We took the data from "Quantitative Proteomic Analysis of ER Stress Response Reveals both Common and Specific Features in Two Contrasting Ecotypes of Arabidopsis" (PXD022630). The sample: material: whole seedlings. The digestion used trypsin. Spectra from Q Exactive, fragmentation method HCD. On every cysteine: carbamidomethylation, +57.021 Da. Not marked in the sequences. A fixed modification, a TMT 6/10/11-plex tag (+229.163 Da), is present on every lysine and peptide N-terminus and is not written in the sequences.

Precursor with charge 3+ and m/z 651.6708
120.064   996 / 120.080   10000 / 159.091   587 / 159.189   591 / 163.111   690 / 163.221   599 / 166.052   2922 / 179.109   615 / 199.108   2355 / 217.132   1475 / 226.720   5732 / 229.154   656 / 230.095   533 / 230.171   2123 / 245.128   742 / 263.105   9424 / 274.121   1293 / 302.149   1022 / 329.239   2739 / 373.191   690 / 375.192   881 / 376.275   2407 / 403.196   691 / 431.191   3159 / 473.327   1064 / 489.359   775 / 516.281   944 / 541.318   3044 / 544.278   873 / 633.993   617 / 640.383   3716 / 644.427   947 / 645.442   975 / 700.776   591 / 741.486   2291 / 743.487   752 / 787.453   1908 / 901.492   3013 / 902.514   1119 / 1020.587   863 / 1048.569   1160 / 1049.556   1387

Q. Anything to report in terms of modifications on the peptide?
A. Yes. Modification(s): oxidation on M15.

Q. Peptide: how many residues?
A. It contains 15 residues.

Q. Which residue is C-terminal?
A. Methionine, M.

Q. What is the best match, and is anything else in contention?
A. VPDVFNFPFGEIVPM(ox)
Est. probability: 99%
Alternatives: -

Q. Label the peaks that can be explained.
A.
  120.080 immonium F
  263.105 y2+
  640.383 b4+
  431.191 int PFGE
  541.318 b3+
  901.492 b6+
  166.052 y1+
  329.239 b1+
  199.108 y2-CH4SO+
  230.171 tag ion
  787.453 b5+
  217.132 int FP-CO
  1049.556 b7+ M+1
  1048.569 b7+
  302.149 int PFG
  544.278 int PFGEI
  245.128 int FP

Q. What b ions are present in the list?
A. b1, b3, b4, b5, b6 and b7.

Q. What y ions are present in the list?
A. y1 and y2.